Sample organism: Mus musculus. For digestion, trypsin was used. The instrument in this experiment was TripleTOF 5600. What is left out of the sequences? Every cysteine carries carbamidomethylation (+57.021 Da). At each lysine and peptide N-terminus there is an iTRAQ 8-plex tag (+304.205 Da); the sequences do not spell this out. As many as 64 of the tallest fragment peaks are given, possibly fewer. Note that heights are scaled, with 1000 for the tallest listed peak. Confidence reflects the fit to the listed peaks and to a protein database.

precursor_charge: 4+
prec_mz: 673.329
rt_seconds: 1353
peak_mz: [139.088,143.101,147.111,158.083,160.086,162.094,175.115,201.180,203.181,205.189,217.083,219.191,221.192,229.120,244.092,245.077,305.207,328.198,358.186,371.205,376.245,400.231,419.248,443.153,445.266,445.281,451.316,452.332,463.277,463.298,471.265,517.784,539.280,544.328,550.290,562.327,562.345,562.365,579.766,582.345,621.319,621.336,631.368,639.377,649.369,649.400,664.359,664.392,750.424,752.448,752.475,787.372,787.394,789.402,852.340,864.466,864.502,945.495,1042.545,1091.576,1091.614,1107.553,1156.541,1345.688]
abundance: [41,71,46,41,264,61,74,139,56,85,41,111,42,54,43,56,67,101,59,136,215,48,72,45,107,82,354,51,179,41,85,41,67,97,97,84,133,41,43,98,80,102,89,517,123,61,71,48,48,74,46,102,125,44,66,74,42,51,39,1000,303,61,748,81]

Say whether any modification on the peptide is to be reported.
No, there is none to report.

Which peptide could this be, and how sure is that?
ASVSTNQDTDENDQELGMK
Certainty: 99%

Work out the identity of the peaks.
639.38  y3
451.32  y1
376.25  b1
463.28  b2
562.35  b3
649.37  b4
445.27  b2-H2O
582.35  y2
544.33  b3-H2O
631.37  b4-H2O
752.45  y4
864.47  b6
1107.55  b8
750.42  b5

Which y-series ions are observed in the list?
y1, y2, y3 and y4.